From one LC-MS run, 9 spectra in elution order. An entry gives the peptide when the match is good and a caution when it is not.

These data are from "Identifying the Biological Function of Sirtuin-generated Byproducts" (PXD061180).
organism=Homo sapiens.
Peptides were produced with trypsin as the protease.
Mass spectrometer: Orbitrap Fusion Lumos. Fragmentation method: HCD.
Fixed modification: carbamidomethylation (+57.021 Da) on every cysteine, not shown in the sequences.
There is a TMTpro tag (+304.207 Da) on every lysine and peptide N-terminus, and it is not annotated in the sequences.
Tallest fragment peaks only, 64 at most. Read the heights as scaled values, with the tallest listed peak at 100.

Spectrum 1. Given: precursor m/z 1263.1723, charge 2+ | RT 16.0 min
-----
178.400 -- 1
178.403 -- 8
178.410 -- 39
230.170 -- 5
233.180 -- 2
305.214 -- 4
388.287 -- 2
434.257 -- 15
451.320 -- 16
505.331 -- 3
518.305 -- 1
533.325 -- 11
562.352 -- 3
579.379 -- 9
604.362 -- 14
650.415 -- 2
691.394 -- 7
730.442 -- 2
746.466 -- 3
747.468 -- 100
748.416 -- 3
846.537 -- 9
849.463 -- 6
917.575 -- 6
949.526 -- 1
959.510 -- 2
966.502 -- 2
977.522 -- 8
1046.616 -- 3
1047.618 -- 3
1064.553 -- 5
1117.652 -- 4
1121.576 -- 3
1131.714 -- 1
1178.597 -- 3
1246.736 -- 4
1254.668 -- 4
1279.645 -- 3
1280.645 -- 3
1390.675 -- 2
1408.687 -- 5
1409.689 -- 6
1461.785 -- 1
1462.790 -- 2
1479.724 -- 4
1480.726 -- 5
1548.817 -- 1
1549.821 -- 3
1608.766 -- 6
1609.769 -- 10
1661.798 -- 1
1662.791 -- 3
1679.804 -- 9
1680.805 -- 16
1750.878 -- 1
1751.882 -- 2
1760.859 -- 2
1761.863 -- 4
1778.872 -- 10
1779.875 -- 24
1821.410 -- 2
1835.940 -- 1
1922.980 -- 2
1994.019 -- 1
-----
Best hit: EVASGTQSGGTEAEAVPAQK
Probability correct: 0.99
Alternative assignments: n/a
Identified fragments:
-----
178.400 -- 1 = none
178.403 -- 8 = none
178.410 -- 39 = none
230.170 -- 5 = none
233.180 -- 2 = none
305.214 -- 4 = cleaved tag
388.287 -- 2 = none
434.257 -- 15 = b1
451.320 -- 16 = y1
505.331 -- 3 = a2
518.305 -- 1 = none
533.325 -- 11 = b2
562.352 -- 3 = y2-NH3
579.379 -- 9 = y2
604.362 -- 14 = b3
650.415 -- 2 = y3
691.394 -- 7 = b4
730.442 -- 2 = y4-NH3
746.466 -- 3 = none
747.468 -- 100 = y4
748.416 -- 3 = b5
846.537 -- 9 = y5
849.463 -- 6 = b6
917.575 -- 6 = y6
949.526 -- 1 = a7
959.510 -- 2 = b7-H2O
966.502 -- 2 = none
977.522 -- 8 = b7
1046.616 -- 3 = y7
1047.618 -- 3 = y7 isotope
1064.553 -- 5 = b8
1117.652 -- 4 = y8
1121.576 -- 3 = b9
1131.714 -- 1 = none
1178.597 -- 3 = b10
1246.736 -- 4 = none
1254.668 -- 4 = p-NH3++
1279.645 -- 3 = b11
1280.645 -- 3 = b11 isotope
1390.675 -- 2 = b12-H2O
1408.687 -- 5 = b12
1409.689 -- 6 = b12 isotope
1461.785 -- 1 = y12
1462.790 -- 2 = y12 isotope
1479.724 -- 4 = b13
1480.726 -- 5 = b13 isotope
1548.817 -- 1 = y13
1549.821 -- 3 = y13 isotope
1608.766 -- 6 = b14
1609.769 -- 10 = b14 isotope
1661.798 -- 1 = b15-H2O
1662.791 -- 3 = b15-NH3
1679.804 -- 9 = b15
1680.805 -- 16 = b15 isotope
1750.878 -- 1 = a16
1751.882 -- 2 = a16 isotope
1760.859 -- 2 = b16-H2O
1761.863 -- 4 = none
1778.872 -- 10 = b16
1779.875 -- 24 = none
1821.410 -- 2 = none
1835.940 -- 1 = none
1922.980 -- 2 = none
1994.019 -- 1 = none
-----

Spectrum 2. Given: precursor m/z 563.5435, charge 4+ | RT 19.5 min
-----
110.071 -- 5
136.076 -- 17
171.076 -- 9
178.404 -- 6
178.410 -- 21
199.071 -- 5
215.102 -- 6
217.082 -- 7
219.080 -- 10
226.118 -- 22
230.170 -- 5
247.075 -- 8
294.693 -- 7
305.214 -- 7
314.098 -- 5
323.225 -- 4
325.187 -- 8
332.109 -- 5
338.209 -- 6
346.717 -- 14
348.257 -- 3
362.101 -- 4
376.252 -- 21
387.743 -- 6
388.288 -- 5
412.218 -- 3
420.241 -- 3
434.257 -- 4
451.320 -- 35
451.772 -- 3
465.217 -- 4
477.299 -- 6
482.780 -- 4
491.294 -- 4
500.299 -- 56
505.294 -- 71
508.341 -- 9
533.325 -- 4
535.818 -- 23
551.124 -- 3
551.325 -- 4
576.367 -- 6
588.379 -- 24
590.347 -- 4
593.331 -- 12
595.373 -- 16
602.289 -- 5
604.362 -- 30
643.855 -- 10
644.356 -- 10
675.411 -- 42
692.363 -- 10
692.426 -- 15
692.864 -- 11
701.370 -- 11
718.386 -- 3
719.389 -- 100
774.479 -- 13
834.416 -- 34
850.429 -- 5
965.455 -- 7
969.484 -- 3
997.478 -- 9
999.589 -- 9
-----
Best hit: AEVDMDTDAPQVSHK
Probability correct: 0.99
Alternative assignments: n/a
Identified fragments:
-----
110.071 -- 5 = imm H
136.076 -- 17 = none
171.076 -- 9 = none
178.404 -- 6 = none
178.410 -- 21 = none
199.071 -- 5 = int(DT-H2O)
215.102 -- 6 = int(VD)
217.082 -- 7 = int(DT)
219.080 -- 10 = int(DM-CO)
226.118 -- 22 = int(PQ)
230.170 -- 5 = none
247.075 -- 8 = int(DM)
294.693 -- 7 = y2++
305.214 -- 7 = cleaved tag
314.098 -- 5 = int(DTD-H2O)
323.225 -- 4 = none
325.187 -- 8 = int(PQV)
332.109 -- 5 = int(DTD)
338.209 -- 6 = y3++
346.717 -- 14 = none
348.257 -- 3 = a1
362.101 -- 4 = int(DMD)
376.252 -- 21 = b1
387.743 -- 6 = y4++
388.288 -- 5 = none
412.218 -- 3 = int(PQVS)
420.241 -- 3 = none
434.257 -- 4 = none
451.320 -- 35 = y1
451.772 -- 3 = y5++
465.217 -- 4 = none
477.299 -- 6 = a2
482.780 -- 4 = none
491.294 -- 4 = y6-H2O++
500.299 -- 56 = y6++
505.294 -- 71 = b2
508.341 -- 9 = none
533.325 -- 4 = none
535.818 -- 23 = y7++
551.124 -- 3 = none
551.325 -- 4 = none
576.367 -- 6 = a3
588.379 -- 24 = y2
590.347 -- 4 = none
593.331 -- 12 = y8++
595.373 -- 16 = none
602.289 -- 5 = none
604.362 -- 30 = b3
643.855 -- 10 = y9++
644.356 -- 10 = y9++ isotope
675.411 -- 42 = y3
692.363 -- 10 = y10-H2O++
692.426 -- 15 = none
692.864 -- 11 = y10-H2O++ isotope
701.370 -- 11 = y10++
718.386 -- 3 = none
719.389 -- 100 = b4
774.479 -- 13 = y4
834.416 -- 34 = none
850.429 -- 5 = b5
965.455 -- 7 = b6
969.484 -- 3 = none
997.478 -- 9 = none
999.589 -- 9 = y6
-----

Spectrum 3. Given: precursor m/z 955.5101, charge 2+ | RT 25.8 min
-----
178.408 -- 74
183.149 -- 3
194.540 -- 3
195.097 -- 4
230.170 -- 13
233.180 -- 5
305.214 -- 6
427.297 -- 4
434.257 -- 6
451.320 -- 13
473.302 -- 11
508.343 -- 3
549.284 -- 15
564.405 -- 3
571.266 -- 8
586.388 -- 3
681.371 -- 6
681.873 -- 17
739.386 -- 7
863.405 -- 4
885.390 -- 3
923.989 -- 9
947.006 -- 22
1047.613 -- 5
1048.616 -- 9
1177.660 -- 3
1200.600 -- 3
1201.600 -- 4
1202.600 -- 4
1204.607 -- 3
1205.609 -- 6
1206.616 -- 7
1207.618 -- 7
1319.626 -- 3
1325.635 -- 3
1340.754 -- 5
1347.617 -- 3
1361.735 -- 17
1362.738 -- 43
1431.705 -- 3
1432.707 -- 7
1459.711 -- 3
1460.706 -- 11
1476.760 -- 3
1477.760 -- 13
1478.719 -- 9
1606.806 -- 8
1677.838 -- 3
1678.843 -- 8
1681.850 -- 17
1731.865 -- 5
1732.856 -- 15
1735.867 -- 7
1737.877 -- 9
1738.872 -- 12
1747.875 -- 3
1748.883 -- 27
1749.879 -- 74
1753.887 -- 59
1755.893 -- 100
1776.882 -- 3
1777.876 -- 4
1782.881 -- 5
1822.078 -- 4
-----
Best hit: EDGQEYAQVIK with a sodium ion in place of a proton (+21.982 Da) (unlocalised)
Probability correct: 0.30
Alternative assignments: n/a
Identified fragments:
-----
178.408 -- 74 = none
183.149 -- 3 = none
194.540 -- 3 = none
195.097 -- 4 = none
230.170 -- 13 = none
233.180 -- 5 = none
305.214 -- 6 = cleaved tag
427.297 -- 4 = none
434.257 -- 6 = b1
451.320 -- 13 = y1
473.302 -- 11 = none
508.343 -- 3 = none
549.284 -- 15 = b2
564.405 -- 3 = y2
571.266 -- 8 = none
586.388 -- 3 = none
681.371 -- 6 = y9++
681.873 -- 17 = none
739.386 -- 7 = none
863.405 -- 4 = none
885.390 -- 3 = b5
923.989 -- 9 = none
947.006 -- 22 = p-NH3++
1047.613 -- 5 = none
1048.616 -- 9 = none
1177.660 -- 3 = none
1200.600 -- 3 = none
1201.600 -- 4 = none
1202.600 -- 4 = none
1204.607 -- 3 = none
1205.609 -- 6 = none
1206.616 -- 7 = none
1207.618 -- 7 = none
1319.626 -- 3 = none
1325.635 -- 3 = none
1340.754 -- 5 = none
1347.617 -- 3 = none
1361.735 -- 17 = y9
1362.738 -- 43 = none
1431.705 -- 3 = a10
1432.707 -- 7 = none
1459.711 -- 3 = b10
1460.706 -- 11 = none
1476.760 -- 3 = y10
1477.760 -- 13 = none
1478.719 -- 9 = none
1606.806 -- 8 = none
1677.838 -- 3 = none
1678.843 -- 8 = none
1681.850 -- 17 = none
1731.865 -- 5 = none
1732.856 -- 15 = none
1735.867 -- 7 = none
1737.877 -- 9 = none
1738.872 -- 12 = none
1747.875 -- 3 = none
1748.883 -- 27 = none
1749.879 -- 74 = none
1753.887 -- 59 = none
1755.893 -- 100 = none
1776.882 -- 3 = none
1777.876 -- 4 = none
1782.881 -- 5 = none
1822.078 -- 4 = none
-----

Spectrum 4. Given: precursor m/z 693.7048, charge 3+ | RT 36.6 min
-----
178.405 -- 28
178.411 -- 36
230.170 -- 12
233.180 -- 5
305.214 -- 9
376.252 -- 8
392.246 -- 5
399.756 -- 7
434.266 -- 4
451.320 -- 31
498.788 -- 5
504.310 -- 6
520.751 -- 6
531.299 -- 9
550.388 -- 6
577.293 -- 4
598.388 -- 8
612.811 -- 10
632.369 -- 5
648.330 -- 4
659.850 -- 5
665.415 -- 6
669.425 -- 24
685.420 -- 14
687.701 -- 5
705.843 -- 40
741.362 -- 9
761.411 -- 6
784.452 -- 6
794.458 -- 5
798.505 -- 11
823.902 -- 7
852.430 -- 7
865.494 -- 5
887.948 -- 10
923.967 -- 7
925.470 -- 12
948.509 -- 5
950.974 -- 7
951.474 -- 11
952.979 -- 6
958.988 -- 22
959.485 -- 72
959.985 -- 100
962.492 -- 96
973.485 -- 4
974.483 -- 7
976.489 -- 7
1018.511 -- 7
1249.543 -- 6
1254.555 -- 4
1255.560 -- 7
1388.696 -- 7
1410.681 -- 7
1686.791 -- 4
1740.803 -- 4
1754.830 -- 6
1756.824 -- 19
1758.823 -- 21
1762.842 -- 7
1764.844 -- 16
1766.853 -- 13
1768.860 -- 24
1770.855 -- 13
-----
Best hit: AQQEQELAADAFK and a sodium ion in place of a proton (+21.982 Da), position not fixed by the fragments
Probability correct: 0.90
Alternative assignments: n/a
Identified fragments:
-----
178.405 -- 28 = none
178.411 -- 36 = none
230.170 -- 12 = none
233.180 -- 5 = none
305.214 -- 9 = cleaved tag
376.252 -- 8 = b1
392.246 -- 5 = none
399.756 -- 7 = none
434.266 -- 4 = none
451.320 -- 31 = y1
498.788 -- 5 = none
504.310 -- 6 = b2
520.751 -- 6 = none
531.299 -- 9 = y7++
550.388 -- 6 = none
577.293 -- 4 = none
598.388 -- 8 = y2
612.811 -- 10 = none
632.369 -- 5 = b3
648.330 -- 4 = none
659.850 -- 5 = y9++
665.415 -- 6 = none
669.425 -- 24 = y3
685.420 -- 14 = none
687.701 -- 5 = p-H2O+++
705.843 -- 40 = none
741.362 -- 9 = none
761.411 -- 6 = b4
784.452 -- 6 = none
794.458 -- 5 = none
798.505 -- 11 = none
823.902 -- 7 = none
852.430 -- 7 = y12++
865.494 -- 5 = none
887.948 -- 10 = none
923.967 -- 7 = none
925.470 -- 12 = none
948.509 -- 5 = y6
950.974 -- 7 = none
951.474 -- 11 = none
952.979 -- 6 = none
958.988 -- 22 = none
959.485 -- 72 = none
959.985 -- 100 = none
962.492 -- 96 = none
973.485 -- 4 = none
974.483 -- 7 = none
976.489 -- 7 = none
1018.511 -- 7 = b6
1249.543 -- 6 = none
1254.555 -- 4 = none
1255.560 -- 7 = none
1388.696 -- 7 = none
1410.681 -- 7 = b10
1686.791 -- 4 = none
1740.803 -- 4 = none
1754.830 -- 6 = none
1756.824 -- 19 = none
1758.823 -- 21 = none
1762.842 -- 7 = none
1764.844 -- 16 = none
1766.853 -- 13 = none
1768.860 -- 24 = none
1770.855 -- 13 = none
-----

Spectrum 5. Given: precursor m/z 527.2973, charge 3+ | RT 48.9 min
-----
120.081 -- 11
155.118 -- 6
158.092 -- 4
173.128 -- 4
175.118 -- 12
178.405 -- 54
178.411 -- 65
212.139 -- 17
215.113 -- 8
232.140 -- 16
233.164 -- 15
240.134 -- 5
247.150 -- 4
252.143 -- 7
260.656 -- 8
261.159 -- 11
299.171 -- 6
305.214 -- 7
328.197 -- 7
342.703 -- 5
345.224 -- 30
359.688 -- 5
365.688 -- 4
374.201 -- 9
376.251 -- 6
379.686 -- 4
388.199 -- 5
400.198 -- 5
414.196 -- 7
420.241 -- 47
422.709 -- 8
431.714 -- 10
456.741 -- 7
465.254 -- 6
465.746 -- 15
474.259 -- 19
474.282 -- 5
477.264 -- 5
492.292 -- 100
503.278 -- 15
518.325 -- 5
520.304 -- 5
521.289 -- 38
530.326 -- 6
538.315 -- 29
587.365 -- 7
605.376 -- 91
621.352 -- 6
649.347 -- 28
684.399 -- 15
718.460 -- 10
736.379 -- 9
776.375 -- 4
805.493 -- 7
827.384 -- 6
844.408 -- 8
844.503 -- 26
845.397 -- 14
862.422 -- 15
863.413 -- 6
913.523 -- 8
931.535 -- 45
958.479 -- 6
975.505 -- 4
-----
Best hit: unassigned

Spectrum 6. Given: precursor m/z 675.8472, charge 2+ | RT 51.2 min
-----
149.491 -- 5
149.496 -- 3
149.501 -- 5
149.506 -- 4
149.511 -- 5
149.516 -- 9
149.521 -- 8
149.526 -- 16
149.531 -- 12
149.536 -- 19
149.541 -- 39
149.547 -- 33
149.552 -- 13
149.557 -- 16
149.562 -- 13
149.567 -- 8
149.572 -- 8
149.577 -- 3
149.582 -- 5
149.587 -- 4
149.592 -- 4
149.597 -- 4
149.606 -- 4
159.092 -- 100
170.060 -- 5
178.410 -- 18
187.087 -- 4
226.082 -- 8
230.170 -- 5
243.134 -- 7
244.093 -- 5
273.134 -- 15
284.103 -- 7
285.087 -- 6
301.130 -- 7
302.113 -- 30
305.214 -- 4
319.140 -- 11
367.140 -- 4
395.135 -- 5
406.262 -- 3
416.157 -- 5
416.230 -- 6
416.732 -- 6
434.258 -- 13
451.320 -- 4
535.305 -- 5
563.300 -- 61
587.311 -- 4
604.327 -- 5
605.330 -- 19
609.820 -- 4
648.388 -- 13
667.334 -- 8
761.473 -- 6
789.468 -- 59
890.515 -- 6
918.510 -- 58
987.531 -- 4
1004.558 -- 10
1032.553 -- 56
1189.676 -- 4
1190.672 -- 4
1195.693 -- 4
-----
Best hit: EEILENWN
Probability correct: 0.95
Alternative assignments: n/a
Identified fragments:
-----
149.491 -- 5 = none
149.496 -- 3 = none
149.501 -- 5 = none
149.506 -- 4 = none
149.511 -- 5 = none
149.516 -- 9 = none
149.521 -- 8 = none
149.526 -- 16 = none
149.531 -- 12 = none
149.536 -- 19 = none
149.541 -- 39 = none
149.547 -- 33 = none
149.552 -- 13 = none
149.557 -- 16 = none
149.562 -- 13 = none
149.567 -- 8 = none
149.572 -- 8 = none
149.577 -- 3 = none
149.582 -- 5 = none
149.587 -- 4 = none
149.592 -- 4 = none
149.597 -- 4 = none
149.606 -- 4 = none
159.092 -- 100 = imm W
170.060 -- 5 = none
178.410 -- 18 = none
187.087 -- 4 = none
226.082 -- 8 = int(EN-H2O)
230.170 -- 5 = none
243.134 -- 7 = int(EI)
244.093 -- 5 = int(EN)
273.134 -- 15 = none
284.103 -- 7 = none
285.087 -- 6 = none
301.130 -- 7 = y2-H2O
302.113 -- 30 = y2-NH3
305.214 -- 4 = cleaved tag
319.140 -- 11 = y2
367.140 -- 4 = none
395.135 -- 5 = none
406.262 -- 3 = a1
416.157 -- 5 = y3-NH3
416.230 -- 6 = none
416.732 -- 6 = none
434.258 -- 13 = b1
451.320 -- 4 = none
535.305 -- 5 = a2
563.300 -- 61 = b2
587.311 -- 4 = none
604.327 -- 5 = none
605.330 -- 19 = none
609.820 -- 4 = none
648.388 -- 13 = a3
667.334 -- 8 = p-NH3++
761.473 -- 6 = a4
789.468 -- 59 = b4
890.515 -- 6 = a5
918.510 -- 58 = b5
987.531 -- 4 = none
1004.558 -- 10 = a6
1032.553 -- 56 = b6
1189.676 -- 4 = none
1190.672 -- 4 = none
1195.693 -- 4 = none
-----

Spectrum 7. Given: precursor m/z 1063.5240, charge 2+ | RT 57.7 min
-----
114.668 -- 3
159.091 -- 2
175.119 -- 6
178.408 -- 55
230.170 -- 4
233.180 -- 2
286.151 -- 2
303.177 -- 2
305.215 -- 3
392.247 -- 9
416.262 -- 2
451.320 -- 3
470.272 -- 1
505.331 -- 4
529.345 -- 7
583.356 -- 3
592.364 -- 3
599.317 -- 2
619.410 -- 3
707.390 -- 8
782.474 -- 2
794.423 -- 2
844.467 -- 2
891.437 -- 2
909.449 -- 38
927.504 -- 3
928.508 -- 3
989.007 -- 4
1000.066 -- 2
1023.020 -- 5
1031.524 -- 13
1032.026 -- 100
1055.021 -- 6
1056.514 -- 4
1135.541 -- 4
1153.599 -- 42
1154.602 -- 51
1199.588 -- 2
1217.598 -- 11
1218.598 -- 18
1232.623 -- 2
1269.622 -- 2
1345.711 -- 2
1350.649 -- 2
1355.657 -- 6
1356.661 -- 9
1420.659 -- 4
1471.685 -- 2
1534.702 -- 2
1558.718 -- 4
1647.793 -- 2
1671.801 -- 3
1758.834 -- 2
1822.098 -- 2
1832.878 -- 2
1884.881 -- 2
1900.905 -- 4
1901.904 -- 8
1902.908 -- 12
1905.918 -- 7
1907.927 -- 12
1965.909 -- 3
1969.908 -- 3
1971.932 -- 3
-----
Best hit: SLSDSDPEM(ox)WELLQR
Probability correct: 0.99
Alternative assignments: n/a
Identified fragments:
-----
114.668 -- 3 = none
159.091 -- 2 = imm W
175.119 -- 6 = y1
178.408 -- 55 = none
230.170 -- 4 = none
233.180 -- 2 = none
286.151 -- 2 = y2-NH3
303.177 -- 2 = y2
305.215 -- 3 = cleaved tag
392.247 -- 9 = b1
416.262 -- 2 = y3
451.320 -- 3 = none
470.272 -- 1 = none
505.331 -- 4 = b2
529.345 -- 7 = y4
583.356 -- 3 = none
592.364 -- 3 = b3
599.317 -- 2 = none
619.410 -- 3 = none
707.390 -- 8 = b4
782.474 -- 2 = none
794.423 -- 2 = b5
844.467 -- 2 = y6
891.437 -- 2 = b6-H2O
909.449 -- 38 = b6
927.504 -- 3 = y7-CH4SO
928.508 -- 3 = y7-CH4SO isotope
989.007 -- 4 = none
1000.066 -- 2 = none
1023.020 -- 5 = none
1031.524 -- 13 = p-CH4SO++
1032.026 -- 100 = none
1055.021 -- 6 = none
1056.514 -- 4 = none
1135.541 -- 4 = b8
1153.599 -- 42 = y9-CH4SO
1154.602 -- 51 = y9-CH4SO isotope
1199.588 -- 2 = y9-H2O
1217.598 -- 11 = y9
1218.598 -- 18 = none
1232.623 -- 2 = none
1269.622 -- 2 = none
1345.711 -- 2 = none
1350.649 -- 2 = none
1355.657 -- 6 = y11-CH4SO
1356.661 -- 9 = y11-CH4SO isotope
1420.659 -- 4 = none
1471.685 -- 2 = none
1534.702 -- 2 = none
1558.718 -- 4 = none
1647.793 -- 2 = none
1671.801 -- 3 = none
1758.834 -- 2 = none
1822.098 -- 2 = none
1832.878 -- 2 = none
1884.881 -- 2 = none
1900.905 -- 4 = none
1901.904 -- 8 = none
1902.908 -- 12 = none
1905.918 -- 7 = none
1907.927 -- 12 = none
1965.909 -- 3 = none
1969.908 -- 3 = none
1971.932 -- 3 = none
-----

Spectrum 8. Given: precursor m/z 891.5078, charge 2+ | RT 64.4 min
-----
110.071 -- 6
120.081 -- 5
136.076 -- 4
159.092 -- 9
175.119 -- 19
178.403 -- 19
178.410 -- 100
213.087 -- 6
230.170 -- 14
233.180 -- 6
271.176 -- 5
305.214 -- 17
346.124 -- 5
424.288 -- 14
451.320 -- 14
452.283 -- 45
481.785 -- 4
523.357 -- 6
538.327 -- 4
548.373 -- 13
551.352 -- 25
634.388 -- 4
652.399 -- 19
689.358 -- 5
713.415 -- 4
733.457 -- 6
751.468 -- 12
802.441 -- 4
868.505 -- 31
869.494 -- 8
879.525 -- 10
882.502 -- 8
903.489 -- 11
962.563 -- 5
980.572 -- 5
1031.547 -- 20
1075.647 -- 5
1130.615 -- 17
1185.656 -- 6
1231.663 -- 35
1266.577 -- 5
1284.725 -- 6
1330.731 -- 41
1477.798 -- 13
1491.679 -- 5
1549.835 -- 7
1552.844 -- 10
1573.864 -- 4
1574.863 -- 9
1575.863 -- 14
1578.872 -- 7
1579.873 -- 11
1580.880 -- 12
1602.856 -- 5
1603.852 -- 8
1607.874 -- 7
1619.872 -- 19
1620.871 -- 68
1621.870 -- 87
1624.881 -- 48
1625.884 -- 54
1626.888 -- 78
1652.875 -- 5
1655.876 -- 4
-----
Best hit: FVTVQTIS(fo)GTGALR
Probability correct: 0.55
Alternative assignments: FVTVQTISGT(fo)GALR (confidence 0.30)
The fragments leave the site open.
Identified fragments, taking the likeliest candidate:
-----
110.071 -- 6 = none
120.081 -- 5 = imm F
136.076 -- 4 = none
159.092 -- 9 = none
175.119 -- 19 = y1
178.403 -- 19 = none
178.410 -- 100 = none
213.087 -- 6 = none
230.170 -- 14 = none
233.180 -- 6 = none
271.176 -- 5 = y2-NH3
305.214 -- 17 = cleaved tag
346.124 -- 5 = none
424.288 -- 14 = a1
451.320 -- 14 = none
452.283 -- 45 = b1
481.785 -- 4 = none
523.357 -- 6 = a2
538.327 -- 4 = none
548.373 -- 13 = none
551.352 -- 25 = b2
634.388 -- 4 = b3-H2O
652.399 -- 19 = b3
689.358 -- 5 = y7
713.415 -- 4 = none
733.457 -- 6 = b4-H2O
751.468 -- 12 = b4
802.441 -- 4 = y8
868.505 -- 31 = none
869.494 -- 8 = none
879.525 -- 10 = b5
882.502 -- 8 = p-H2O++
903.489 -- 11 = y9
962.563 -- 5 = b6-H2O
980.572 -- 5 = b6
1031.547 -- 20 = y10
1075.647 -- 5 = b7-H2O
1130.615 -- 17 = y11
1185.656 -- 6 = none
1231.663 -- 35 = y12
1266.577 -- 5 = none
1284.725 -- 6 = none
1330.731 -- 41 = y13
1477.798 -- 13 = b12-NH3
1491.679 -- 5 = none
1549.835 -- 7 = none
1552.844 -- 10 = none
1573.864 -- 4 = none
1574.863 -- 9 = none
1575.863 -- 14 = none
1578.872 -- 7 = none
1579.873 -- 11 = none
1580.880 -- 12 = none
1602.856 -- 5 = none
1603.852 -- 8 = none
1607.874 -- 7 = none
1619.872 -- 19 = none
1620.871 -- 68 = none
1621.870 -- 87 = none
1624.881 -- 48 = none
1625.884 -- 54 = none
1626.888 -- 78 = none
1652.875 -- 5 = none
1655.876 -- 4 = none
-----

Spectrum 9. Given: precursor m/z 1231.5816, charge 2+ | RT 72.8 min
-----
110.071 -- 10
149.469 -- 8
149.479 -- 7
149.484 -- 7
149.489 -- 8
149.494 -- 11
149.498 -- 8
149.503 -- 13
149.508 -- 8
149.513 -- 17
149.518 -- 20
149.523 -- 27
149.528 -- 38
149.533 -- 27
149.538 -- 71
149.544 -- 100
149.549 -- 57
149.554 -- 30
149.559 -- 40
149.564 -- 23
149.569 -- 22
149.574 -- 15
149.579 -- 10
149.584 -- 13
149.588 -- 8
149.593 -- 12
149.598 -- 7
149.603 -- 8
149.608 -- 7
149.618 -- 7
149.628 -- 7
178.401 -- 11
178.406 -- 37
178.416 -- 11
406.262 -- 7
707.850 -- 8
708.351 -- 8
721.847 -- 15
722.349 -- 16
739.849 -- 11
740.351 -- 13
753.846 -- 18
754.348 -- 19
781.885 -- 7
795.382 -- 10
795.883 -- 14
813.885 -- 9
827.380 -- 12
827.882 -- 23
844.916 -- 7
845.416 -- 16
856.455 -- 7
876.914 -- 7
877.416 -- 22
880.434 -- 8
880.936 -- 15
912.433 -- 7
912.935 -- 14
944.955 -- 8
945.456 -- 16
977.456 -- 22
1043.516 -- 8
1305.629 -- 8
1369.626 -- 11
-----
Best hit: TM(ox)VGFGPEDDHFVAELTYN
Probability correct: 0.60
Alternative assignments: n/a
Identified fragments:
-----
110.071 -- 10 = imm H
149.469 -- 8 = none
149.479 -- 7 = none
149.484 -- 7 = none
149.489 -- 8 = none
149.494 -- 11 = none
149.498 -- 8 = none
149.503 -- 13 = none
149.508 -- 8 = none
149.513 -- 17 = none
149.518 -- 20 = none
149.523 -- 27 = none
149.528 -- 38 = none
149.533 -- 27 = none
149.538 -- 71 = none
149.544 -- 100 = none
149.549 -- 57 = none
149.554 -- 30 = none
149.559 -- 40 = none
149.564 -- 23 = none
149.569 -- 22 = none
149.574 -- 15 = none
149.579 -- 10 = none
149.584 -- 13 = none
149.588 -- 8 = none
149.593 -- 12 = none
149.598 -- 7 = none
149.603 -- 8 = none
149.608 -- 7 = none
149.618 -- 7 = none
149.628 -- 7 = none
178.401 -- 11 = none
178.406 -- 37 = none
178.416 -- 11 = none
406.262 -- 7 = b1
707.850 -- 8 = none
708.351 -- 8 = none
721.847 -- 15 = none
722.349 -- 16 = none
739.849 -- 11 = none
740.351 -- 13 = none
753.846 -- 18 = b11++
754.348 -- 19 = b11++ isotope
781.885 -- 7 = none
795.382 -- 10 = none
795.883 -- 14 = none
813.885 -- 9 = none
827.380 -- 12 = b12++
827.882 -- 23 = b12++ isotope
844.916 -- 7 = none
845.416 -- 16 = none
856.455 -- 7 = b5
876.914 -- 7 = b13++
877.416 -- 22 = none
880.434 -- 8 = none
880.936 -- 15 = none
912.433 -- 7 = b14++
912.935 -- 14 = b14++ isotope
944.955 -- 8 = none
945.456 -- 16 = none
977.456 -- 22 = none
1043.516 -- 8 = none
1305.629 -- 8 = b10-CH4SO
1369.626 -- 11 = b10
-----